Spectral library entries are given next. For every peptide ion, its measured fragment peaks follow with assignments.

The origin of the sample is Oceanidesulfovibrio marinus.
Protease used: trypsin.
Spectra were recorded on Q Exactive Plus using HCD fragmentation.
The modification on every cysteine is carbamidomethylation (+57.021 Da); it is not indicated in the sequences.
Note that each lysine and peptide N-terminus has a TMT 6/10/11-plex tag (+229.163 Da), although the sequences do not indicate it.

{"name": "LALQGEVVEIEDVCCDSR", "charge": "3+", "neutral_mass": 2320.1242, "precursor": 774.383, "moz": [841.497,940.565,262.150,1040.376,697.238,911.333,470.786,655.433,421.252,796.306,229.118,1153.459,527.374,1168.676,187.071,1282.502,356.730,712.454,102.055,1039.634,520.320,328.220,537.207,215.139,414.290,175.119,243.133,1381.571,199.144,358.160,377.177,201.123,813.502,197.128,171.149,1264.490,328.186,1022.367,225.123,245.076], "rel": [999,606,531,463,416,379,370,346,331,294,258,255,246,246,226,211,198,193,181,159,155,153,145,142,120,112,93,92,80,76,72,70,69,67,67,66,64,59,55,51], "label": ["b6","b7","y2","y8","y5","y7","","b4","","y6","int(EV)","y9","b3","b9","int(GE)","y10","","b5","immonium E","b8","","","y4","int(EI-CO)","b2","y1","int(EI)","y11","int(VV)","int(IED)","y3","int(EV-CO)","a6","","int(VV-CO)","y10-H2O","int(EVV)","y8-H2O","int(EI-H2O)","int(ED)"]}
Assignment confidence: 99%

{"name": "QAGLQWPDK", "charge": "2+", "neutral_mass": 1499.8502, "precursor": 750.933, "moz": [515.302,376.275,230.170,588.355,727.430,358.228,913.510,774.433,599.371,156.077,1125.589,429.265,400.275,742.422,718.443,486.287,1343.735,1143.633,816.465,773.424,330.233,1342.738,586.339,489.360,1072.598,372.280,902.492,741.388,110.072,248.181,571.376,778.439,885.511,946.528,514.300,594.311,418.286,287.191,176.160,777.433], "rel": [999,889,706,651,372,331,245,235,209,207,181,179,167,162,158,151,137,137,120,111,105,101,87,83,83,79,76,72,68,65,62,61,61,59,58,58,57,56,55,54], "label": ["","y1","cleaved tag","y3","b5","b1","b6","y4","b4","","b8","b2","","precursor-NH3²⁺","","b3","","y8","","","a1","","","","y7","","y5","","","","a4","","a6","","","","","","",""]}
Assignment confidence: 99%

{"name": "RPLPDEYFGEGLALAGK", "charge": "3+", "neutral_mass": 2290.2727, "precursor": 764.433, "moz": [504.334,433.297,745.877,837.938,617.418,688.455,802.420,404.747,230.170,717.367,376.275,788.422,248.180,652.845,469.268,894.479,550.800,858.561,136.076,624.333,543.800,120.081,362.720,185.128,479.770,1067.622,1094.520,808.489,157.133,386.271,1044.623,703.368,242.150,110.071,758.453,929.999,1490.746,518.789,245.113,1067.119], "rel": [999,807,729,587,574,516,501,358,311,301,291,214,202,145,144,144,137,137,131,128,120,111,106,97,97,95,93,92,91,90,87,85,85,83,78,68,67,66,66,64], "label": ["y3","y2","b11²⁺","b13²⁺","y4","y5","b12²⁺","b5²⁺","cleaved tag","b10²⁺","y1","","","b9²⁺","b6²⁺","b14²⁺","b7²⁺","y7","immonium Y","b8²⁺","","immonium F","","int(LA)","","","","b5","int(LA-CO)","b1","y9","","int(GLA)","","","b15²⁺","b11","","",""]}
Assignment confidence: 99%

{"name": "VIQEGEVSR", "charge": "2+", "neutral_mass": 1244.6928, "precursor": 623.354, "moz": [175.119,230.170,329.238,1088.574,917.469,885.488,547.283,361.219,1087.573,301.243,614.350,245.124,442.322,699.424,158.092,186.087,570.379,910.500,487.752,591.330,110.071,984.557,804.385,1016.538,974.499,248.180,458.279,692.355,155.833,1071.583,545.810,112.087,102.055,676.323,559.330,569.829,169.061,155.842,176.160,756.445], "rel": [999,945,817,705,604,577,483,471,434,430,390,364,334,321,319,314,243,242,232,229,217,209,208,202,171,168,153,145,125,120,118,116,115,113,110,108,104,104,101,99], "label": ["y1","cleaved tag","b1","","y8","b6","y5","y3","","a1","precursor-H2O²⁺","y2-NH3","b2","b4","y1-NH3","","b3","","","","","b7","y7","","","","","","","b8","","immonium R-NH3","immonium E","y6","","","","","","b5"]}
Assignment confidence: 99%

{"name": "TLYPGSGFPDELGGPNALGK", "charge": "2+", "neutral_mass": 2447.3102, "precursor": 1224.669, "moz": [607.365,444.301,1841.959,433.297,1396.763,230.170,1052.562,1216.155,942.557,331.217,921.483,1184.684,579.369,376.275,1215.659,546.381,1264.640,1055.640,828.515,885.535,769.475,1680.826,905.494,848.470,136.125,1506.766,400.275,416.306,136.069,617.418,1393.682,136.132,698.441,2005.018,513.360,1024.568,1003.015,136.076,1600.852,2291.186], "rel": [999,471,346,280,242,225,217,212,194,194,187,164,162,130,123,119,115,104,103,102,86,83,79,78,71,68,65,59,57,56,54,53,53,53,52,51,48,48,45,44], "label": ["b3","b2","y17","y2","y12","cleaved tag","b8","precursor-NH3²⁺","y8","b1","y17²⁺","y10","a3","y1","precursor-H2O²⁺","y3","b10","y9","y6","y7","","","b7","b6","","b12","","a2","","y4","b11","","","y18","","a8","y18²⁺","immonium Y","y14",""]}
Assignment confidence: 99%